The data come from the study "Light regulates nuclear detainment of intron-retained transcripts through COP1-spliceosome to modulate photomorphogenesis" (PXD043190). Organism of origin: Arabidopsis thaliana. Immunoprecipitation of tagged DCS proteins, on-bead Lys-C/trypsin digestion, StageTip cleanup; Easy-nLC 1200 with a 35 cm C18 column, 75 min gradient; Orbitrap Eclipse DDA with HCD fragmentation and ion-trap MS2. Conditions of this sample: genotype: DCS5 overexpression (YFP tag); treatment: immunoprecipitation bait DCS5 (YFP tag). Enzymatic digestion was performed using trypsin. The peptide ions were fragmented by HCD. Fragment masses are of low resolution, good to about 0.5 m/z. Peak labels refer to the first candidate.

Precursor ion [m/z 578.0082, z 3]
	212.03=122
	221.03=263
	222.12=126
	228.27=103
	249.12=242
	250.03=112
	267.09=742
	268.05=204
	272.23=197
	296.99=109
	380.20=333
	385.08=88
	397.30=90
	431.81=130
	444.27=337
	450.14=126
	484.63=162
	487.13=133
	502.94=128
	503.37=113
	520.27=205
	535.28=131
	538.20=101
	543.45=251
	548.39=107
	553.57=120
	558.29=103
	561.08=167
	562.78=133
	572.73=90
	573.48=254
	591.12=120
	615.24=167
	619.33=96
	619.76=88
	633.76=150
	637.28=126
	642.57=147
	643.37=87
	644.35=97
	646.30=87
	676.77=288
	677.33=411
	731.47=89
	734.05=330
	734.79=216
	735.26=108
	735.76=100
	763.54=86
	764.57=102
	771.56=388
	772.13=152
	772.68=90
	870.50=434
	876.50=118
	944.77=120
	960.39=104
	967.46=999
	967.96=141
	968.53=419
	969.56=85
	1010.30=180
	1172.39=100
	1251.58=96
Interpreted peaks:
y4 444.27
y5 543.45
y5 2+ 272.23
y6 642.57
y7 771.56
y8 870.50
y9 967.46
y9 2+ 484.63
y10 2+ 548.39
y12 2+ 633.76
y13 2+ 677.33
y15 3+ 535.28
b2 267.09
b3 380.20
b5 538.20
b6 637.28
b8 2+ 431.81
b2-H2O 249.12
b6-H2O 619.33
b5-H2O or b15 3+ 520.27
Interpretation: EHISAVKPVEVVGVIR
Confidence: 0.99
PTMs: none
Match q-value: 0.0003
Taxon: Arabidopsis thaliana
Precursor neutral mass: 1731.003 Da
Residues the ladder does not order: G13-R16